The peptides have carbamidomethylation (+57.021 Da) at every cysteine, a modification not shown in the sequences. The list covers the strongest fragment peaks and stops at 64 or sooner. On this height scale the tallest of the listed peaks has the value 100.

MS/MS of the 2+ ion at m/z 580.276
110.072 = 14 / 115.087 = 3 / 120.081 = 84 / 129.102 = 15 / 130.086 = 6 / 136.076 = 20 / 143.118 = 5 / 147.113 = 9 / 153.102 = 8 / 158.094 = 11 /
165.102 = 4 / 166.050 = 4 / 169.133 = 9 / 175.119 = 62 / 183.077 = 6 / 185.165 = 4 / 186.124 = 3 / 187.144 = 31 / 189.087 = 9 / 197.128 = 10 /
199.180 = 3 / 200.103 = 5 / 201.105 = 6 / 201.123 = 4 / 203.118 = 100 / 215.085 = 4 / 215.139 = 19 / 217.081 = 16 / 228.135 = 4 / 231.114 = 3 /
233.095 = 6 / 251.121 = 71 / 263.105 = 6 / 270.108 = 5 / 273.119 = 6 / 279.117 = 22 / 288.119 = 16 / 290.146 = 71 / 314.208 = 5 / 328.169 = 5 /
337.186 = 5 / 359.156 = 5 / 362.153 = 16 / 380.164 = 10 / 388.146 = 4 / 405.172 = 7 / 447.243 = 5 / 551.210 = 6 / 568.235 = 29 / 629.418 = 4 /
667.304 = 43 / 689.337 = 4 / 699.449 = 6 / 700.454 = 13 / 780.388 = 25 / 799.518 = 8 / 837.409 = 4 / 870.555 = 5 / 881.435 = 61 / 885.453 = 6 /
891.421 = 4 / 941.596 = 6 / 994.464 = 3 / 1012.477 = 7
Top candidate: FMTLVYDDR, probability 0.99
Matched intensity: 65%
Observed mass: 1158.537 Da
Residues whose order the peaks leave open: none
Fragment ions:
- 175.119: y1
- 290.146: y2
- 405.172: y3
- 568.235: y4
- 667.304: y5
- 780.388: y6
- 881.435: y7
- 1012.477: y8
- 279.117: b2
- 380.164: b3
- 158.094: y1-17
- 273.119: y2-17
- 388.146: y3-17
- 551.210: y4-17
- 994.464: y8-18
- 362.153: b3-18
- 251.121: a2
- 187.144: int TL-28
- 197.128: int TL-18
- 215.085: int MT-18
- 215.139: int TL
- 233.095: int MT
- 314.208: int TLV
- 120.081: Imm-F
- 136.076: Imm-Y

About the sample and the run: Species in the dataset: Spodoptera frugiperda and Trichoplusia ni. Sample conditions: strain: Sf21; material: cells; extract: tryptic peptides, high pH reversed-phase prefractionated; method: MaxQuant Andromeda peak list, HCD FTMS. The protease used was trypsin. Where isotope peaks gave a fragment's charge, it was converted to its singly charged m/z.